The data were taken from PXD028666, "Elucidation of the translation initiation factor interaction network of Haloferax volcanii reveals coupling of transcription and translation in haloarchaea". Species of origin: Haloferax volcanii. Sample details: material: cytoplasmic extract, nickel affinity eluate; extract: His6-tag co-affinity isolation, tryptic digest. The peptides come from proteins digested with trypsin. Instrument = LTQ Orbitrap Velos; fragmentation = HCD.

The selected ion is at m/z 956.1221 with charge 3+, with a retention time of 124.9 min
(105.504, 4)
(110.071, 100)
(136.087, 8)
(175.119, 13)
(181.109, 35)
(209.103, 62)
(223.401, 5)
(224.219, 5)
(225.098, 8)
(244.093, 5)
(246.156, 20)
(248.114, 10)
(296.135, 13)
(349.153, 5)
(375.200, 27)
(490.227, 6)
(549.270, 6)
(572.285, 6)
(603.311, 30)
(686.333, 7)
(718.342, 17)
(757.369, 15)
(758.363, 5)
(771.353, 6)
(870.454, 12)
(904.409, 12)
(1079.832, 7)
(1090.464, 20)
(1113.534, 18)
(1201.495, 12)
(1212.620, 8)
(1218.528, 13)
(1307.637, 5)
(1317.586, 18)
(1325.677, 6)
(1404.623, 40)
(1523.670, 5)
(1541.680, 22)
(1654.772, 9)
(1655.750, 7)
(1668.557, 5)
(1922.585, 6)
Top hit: HASLYNALQDVLHSVQGEADDLDEAR
Confidence: 99%
Modified residues: none
Error: -2.9 ppm
Peptide ends: one end was not made by the enzyme
Residues the ladder does not order: H1-A2, L4-Y5, Q9-D10, G17-E18, A19-D20
Ions assigned:
ion	m/z
immonium H	110.071
y1	175.119
a2	181.109
b2	209.103
int(HS)	225.098
int(QD)	244.093
y2	246.156
b3	296.135
int(YNA)	349.153
y3	375.200
y4	490.227
b5	572.285
y5	603.311
b6	686.333
y6	718.342
b7	757.369
y14^2	771.353
b8	870.454
y8	904.409
y10	1090.464
b10	1113.534
y11-17	1201.495
b11	1212.620
y11	1218.528
y12	1317.586
b12	1325.677
y13	1404.623
y14-18	1523.670
y14	1541.680
y15	1654.772